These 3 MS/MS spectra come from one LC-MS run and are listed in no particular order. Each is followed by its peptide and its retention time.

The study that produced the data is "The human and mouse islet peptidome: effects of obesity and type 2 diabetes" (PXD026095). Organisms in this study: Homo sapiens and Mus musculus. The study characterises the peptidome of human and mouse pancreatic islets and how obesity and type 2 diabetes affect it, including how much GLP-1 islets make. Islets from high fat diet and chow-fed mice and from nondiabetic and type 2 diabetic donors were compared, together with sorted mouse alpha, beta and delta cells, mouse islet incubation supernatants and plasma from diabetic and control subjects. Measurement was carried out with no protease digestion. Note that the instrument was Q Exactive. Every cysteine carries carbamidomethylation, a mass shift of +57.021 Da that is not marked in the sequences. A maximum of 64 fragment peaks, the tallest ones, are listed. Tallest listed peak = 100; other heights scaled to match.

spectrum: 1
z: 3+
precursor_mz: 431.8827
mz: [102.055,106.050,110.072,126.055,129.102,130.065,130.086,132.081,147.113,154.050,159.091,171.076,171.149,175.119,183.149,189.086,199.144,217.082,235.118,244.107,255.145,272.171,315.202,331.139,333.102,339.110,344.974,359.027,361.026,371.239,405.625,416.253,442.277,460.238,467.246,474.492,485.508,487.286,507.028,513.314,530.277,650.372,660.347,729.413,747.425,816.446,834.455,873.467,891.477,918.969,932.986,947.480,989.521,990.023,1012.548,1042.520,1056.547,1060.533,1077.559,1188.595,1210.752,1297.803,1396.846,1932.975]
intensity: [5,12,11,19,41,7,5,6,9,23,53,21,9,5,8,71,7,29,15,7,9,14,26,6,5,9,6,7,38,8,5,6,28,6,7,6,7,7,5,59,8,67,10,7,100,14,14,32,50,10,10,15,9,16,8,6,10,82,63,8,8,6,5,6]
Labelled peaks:
| m/z | ion |
|---|---|
| 175.119 | y1 |
| 272.171 | y2 |
| 371.239 | y3 |
| 442.277 | y4 |
| 513.314 | y5 |
| 650.372 | y6 |
| 747.425 | y7 |
| 834.455 | y8 |
| 891.477 | y9 |
| 1077.559 | y10 |
| 217.082 | b2 |
| 255.145 | y2-NH3 |
| 816.446 | y8-H2O |
| 873.467 | y9-H2O |
| 1060.533 | y10-NH3 |
| 530.277 | y10-H2O++ |
| 1188.595 | y11-H2O |
| 189.086 | a2 |
| 235.118 | internal-PH |
| 244.107 | internal-WG |
| 331.139 | internal-WGS |
| 102.055 | E immonium |
| 110.072 | H immonium |
| 159.091 | W immonium |
Sequences that fit:
* SEWGSPHAAVPR: 0.99
Probably co-isolated: KVVVSPTKKVAVATPAK (4+, m/z 431.53): y1 147.113, y3 315.202, y4 416.253, y5 487.286, y12 1210.752, y14 1396.846
Retention time: 33.7 min

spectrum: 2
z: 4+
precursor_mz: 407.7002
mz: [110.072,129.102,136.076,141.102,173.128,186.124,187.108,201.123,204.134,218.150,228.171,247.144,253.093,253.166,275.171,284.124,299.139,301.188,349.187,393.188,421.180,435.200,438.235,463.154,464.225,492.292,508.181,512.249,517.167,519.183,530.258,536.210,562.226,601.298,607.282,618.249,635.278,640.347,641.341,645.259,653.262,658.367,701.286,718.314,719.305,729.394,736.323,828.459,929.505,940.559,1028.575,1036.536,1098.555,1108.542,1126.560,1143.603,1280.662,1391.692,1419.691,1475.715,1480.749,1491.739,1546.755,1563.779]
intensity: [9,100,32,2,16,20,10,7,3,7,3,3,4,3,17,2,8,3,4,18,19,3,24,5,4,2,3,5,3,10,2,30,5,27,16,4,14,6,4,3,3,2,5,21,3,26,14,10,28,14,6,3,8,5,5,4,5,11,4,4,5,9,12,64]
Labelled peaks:
| m/z | ion |
|---|---|
| 218.150 | y2 |
| 275.171 | y3 |
| 438.235 | y4 |
| 601.298 | y5 |
| 729.394 | y6 |
| 828.459 | y7 |
| 929.505 | y8 |
| 1028.575 | y9 |
| 1143.603 | y10 |
| 1280.662 | y11 |
| 1480.749 | y13 |
| 201.123 | y2-NH3 |
| 1391.692 | y12-H2O |
| 284.124 | b3-CH4SO |
| 421.180 | b4-CH4SO |
| 536.210 | b5-CH4SO |
| 635.278 | b6-CH4SO |
| 736.323 | b7-CH4SO |
| 349.187 | internal-YGK |
| 512.249 | internal-KYYG |
| 110.072 | H immonium |
| 136.076 | Y immonium |
Sequences that fit:
* M[+15.9949]AEHDVTVKYYGKA: 0.95
Retention time: 29.1 min

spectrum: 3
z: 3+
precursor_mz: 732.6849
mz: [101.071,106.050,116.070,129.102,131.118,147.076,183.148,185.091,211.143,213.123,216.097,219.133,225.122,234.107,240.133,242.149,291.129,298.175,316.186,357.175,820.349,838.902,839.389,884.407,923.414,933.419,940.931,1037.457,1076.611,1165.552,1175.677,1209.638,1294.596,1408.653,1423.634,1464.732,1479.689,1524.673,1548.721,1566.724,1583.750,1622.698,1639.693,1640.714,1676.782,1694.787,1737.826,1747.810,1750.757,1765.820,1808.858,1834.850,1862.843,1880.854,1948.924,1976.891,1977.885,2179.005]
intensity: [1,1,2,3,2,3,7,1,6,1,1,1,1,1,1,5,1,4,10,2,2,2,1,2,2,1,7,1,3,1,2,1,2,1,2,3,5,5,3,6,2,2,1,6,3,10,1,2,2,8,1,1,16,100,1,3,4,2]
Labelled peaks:
| m/z | ion |
|---|---|
| 106.050 | y1 |
| 219.133 | y2 |
| 316.186 | y3 |
| 242.149 | b2 |
| 357.175 | b3 |
| 1408.653 | b12 |
| 1479.689 | b13 |
| 1566.724 | b14 |
| 1694.787 | b15 |
| 1765.820 | b16 |
| 1880.854 | b17 |
| 940.931 | b17++ |
| 1977.885 | b18 |
| 298.175 | y3-H2O |
| 225.122 | b2-NH3 |
| 1548.721 | b14-H2O |
| 1676.782 | b15-H2O |
| 838.902 | b15-H2O++ |
| 839.389 | b15-NH3++ |
| 1747.810 | b16-H2O |
| 1862.843 | b17-H2O |
| 1737.826 | a16 |
| 183.148 | internal-PL-CO |
| 211.143 | internal-PL |
| 216.097 | internal-SQ |
| 101.071 | Q immonium |
Sequences that fit:
* LQDTEEKSRSFSASQADPLS: 0.99
Retention time: 37.8 min